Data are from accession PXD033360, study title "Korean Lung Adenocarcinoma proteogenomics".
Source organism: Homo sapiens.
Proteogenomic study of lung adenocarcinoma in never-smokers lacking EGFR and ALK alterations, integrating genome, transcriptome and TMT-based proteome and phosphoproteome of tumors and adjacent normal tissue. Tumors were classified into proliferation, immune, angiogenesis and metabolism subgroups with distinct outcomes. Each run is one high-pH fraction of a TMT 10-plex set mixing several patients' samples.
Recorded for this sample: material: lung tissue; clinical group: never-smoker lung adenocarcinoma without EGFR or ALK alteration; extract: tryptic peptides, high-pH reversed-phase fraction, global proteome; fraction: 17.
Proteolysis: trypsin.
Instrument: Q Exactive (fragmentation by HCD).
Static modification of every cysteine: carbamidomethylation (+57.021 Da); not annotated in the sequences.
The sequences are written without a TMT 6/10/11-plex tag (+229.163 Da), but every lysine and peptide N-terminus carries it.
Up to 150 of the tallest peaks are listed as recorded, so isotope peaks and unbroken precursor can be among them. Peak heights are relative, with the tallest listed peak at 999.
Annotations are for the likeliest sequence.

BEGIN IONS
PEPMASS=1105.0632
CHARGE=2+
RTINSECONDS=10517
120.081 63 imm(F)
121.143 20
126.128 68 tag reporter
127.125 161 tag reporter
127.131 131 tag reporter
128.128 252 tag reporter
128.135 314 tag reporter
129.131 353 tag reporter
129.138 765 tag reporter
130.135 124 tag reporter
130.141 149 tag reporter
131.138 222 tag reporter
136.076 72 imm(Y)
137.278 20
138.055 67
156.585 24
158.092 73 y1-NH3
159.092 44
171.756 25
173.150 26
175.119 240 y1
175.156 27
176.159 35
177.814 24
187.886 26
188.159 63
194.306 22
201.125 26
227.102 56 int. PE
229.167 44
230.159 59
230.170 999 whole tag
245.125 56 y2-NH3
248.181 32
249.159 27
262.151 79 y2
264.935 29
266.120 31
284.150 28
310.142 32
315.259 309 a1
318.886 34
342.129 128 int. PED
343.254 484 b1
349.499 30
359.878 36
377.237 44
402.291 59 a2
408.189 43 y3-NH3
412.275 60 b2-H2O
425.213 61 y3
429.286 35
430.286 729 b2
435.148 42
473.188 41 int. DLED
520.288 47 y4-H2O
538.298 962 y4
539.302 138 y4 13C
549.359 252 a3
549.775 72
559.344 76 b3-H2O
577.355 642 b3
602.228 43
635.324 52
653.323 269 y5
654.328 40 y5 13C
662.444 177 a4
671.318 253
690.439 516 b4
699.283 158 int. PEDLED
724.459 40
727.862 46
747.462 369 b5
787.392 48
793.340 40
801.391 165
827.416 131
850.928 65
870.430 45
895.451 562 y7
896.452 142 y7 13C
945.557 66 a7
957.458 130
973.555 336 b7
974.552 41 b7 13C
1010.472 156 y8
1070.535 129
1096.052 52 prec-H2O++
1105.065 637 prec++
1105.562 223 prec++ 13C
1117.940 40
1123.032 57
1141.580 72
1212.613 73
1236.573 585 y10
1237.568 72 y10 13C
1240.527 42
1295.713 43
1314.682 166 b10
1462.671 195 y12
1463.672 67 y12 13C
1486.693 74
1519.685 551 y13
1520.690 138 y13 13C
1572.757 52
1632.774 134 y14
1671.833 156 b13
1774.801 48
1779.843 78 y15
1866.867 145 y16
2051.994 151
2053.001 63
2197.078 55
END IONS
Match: LSFLGPEPEDLEDLYSR
Estimated confidence: 0.99
PTMs: only the fixed ones | Formula: C97[13C]4H154N21[15N]O33 | Bonds covered: 13 of 16 | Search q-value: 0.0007 | Source protein: 26S proteasome regulatory subunit 6B (PSMC4, P43686) | Residues: 27-43